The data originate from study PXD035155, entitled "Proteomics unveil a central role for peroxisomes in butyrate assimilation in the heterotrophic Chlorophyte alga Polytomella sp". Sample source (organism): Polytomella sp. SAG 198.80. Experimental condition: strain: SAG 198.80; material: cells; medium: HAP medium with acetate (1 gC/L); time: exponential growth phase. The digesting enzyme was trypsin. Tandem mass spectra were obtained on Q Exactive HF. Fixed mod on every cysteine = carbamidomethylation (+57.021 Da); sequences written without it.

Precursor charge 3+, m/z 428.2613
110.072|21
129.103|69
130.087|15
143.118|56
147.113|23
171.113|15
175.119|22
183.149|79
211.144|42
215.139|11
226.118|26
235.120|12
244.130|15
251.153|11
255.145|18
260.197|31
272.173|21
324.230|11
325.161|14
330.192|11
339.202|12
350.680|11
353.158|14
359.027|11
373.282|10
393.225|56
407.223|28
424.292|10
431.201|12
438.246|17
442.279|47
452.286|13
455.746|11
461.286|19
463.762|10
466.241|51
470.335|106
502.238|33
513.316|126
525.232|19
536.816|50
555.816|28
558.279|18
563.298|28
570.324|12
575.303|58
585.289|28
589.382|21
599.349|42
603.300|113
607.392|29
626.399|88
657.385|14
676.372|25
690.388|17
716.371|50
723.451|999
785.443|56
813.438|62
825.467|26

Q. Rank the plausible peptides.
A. PITGGHLHPLLK
Chance of being right: 0.99
Also possible: -

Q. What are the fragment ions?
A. 110.072 [Imm-H], 129.103 [y1-H2O], 130.087 [y1-NH3], 147.113 [y1], 183.149 [a2], 211.144 [b2], 260.197 [y2], 373.282 [y3], 407.223 [b8++], 455.746 [b9++], 470.335 [y4], 536.816 [y10++], 563.298 [b6], 607.392 [y5], 676.372 [b7], 785.443 [a8], 813.438 [b8]

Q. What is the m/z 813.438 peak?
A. The peak at m/z 813.438 is assigned to b8, which represents the first 8 residues (PITGGHLH), charge 1+.

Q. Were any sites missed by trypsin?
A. No site was missed.

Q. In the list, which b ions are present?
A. b2, b6, b7, b8 and b9.

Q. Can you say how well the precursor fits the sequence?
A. The theoretical m/z is 428.2592, which gives an error of +4.9 ppm.